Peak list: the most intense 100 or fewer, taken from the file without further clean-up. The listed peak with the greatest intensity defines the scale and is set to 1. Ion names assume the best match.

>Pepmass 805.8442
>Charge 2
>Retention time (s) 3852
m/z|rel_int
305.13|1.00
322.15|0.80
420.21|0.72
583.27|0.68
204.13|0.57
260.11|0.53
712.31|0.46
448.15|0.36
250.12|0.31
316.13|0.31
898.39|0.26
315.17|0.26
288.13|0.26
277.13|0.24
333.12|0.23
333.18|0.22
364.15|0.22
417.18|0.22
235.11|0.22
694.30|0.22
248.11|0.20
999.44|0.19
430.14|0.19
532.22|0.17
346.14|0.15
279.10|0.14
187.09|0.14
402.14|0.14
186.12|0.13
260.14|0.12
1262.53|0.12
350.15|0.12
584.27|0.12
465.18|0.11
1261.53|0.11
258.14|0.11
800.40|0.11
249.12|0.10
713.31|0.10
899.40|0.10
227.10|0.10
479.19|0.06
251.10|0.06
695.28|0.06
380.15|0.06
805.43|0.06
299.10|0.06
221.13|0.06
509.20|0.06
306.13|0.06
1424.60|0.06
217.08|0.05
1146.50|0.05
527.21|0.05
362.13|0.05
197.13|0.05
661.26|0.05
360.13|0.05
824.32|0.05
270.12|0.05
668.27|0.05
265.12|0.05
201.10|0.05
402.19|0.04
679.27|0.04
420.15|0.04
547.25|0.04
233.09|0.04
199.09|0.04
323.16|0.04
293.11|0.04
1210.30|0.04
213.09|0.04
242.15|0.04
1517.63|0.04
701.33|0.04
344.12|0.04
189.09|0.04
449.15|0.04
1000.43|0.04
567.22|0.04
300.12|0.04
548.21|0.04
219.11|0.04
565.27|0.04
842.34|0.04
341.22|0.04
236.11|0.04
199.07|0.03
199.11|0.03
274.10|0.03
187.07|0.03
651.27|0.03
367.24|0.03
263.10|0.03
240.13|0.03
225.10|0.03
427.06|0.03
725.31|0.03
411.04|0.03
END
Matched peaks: 204.13: y2, 333.18: y3, 420.21: y4, 583.27: y5, 712.31: y6, 898.39: y7, 999.44: y8, 1146.50: y9, 1261.53: y10, 1424.60: y11, 350.15: b2, 465.18: b3, 186.12: y2-H2O, 315.17: y3-H2O, 402.19: y4-H2O, 565.27: y5-H2O, 694.30: y6-H2O, 695.28: b5-H2O, 322.15: a2, 274.10: internal SEG, 346.14: internal DFT-H2O, 362.13: internal EYS-H2O, 364.15: internal DFT, 380.15: internal EYS, 417.18: internal TWE, 479.19: internal WEY, 527.21: internal YDFT, 323.16: a2 isotope, 584.27: y5 isotope, 1262.53: y10 isotope
Top hit: WYDFTWEYSEGK
How sure: 99%
Modified residues: none
Calculated mass: 1609.6725 Da
Share of listed intensity explained: 46%
Bond coverage: 10 of 11
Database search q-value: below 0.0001
Neutral mass: 1609.674 Da

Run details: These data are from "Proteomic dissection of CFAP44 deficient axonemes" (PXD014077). Derived from Leishmania mexicana MHOM/GT/2001/U1103. Conditions of this sample: strain: MHOM/GT/2001/U1103 Cas9 T7; material: flagellar skeletons (axonemes) of promastigotes; genotype: parental (Cas9 T7); extract: detergent- and salt-insoluble flagellar skeleton fraction. Cleavage enzyme: trypsin. The instrument in this experiment was Q Exactive; ions were fragmented by HCD.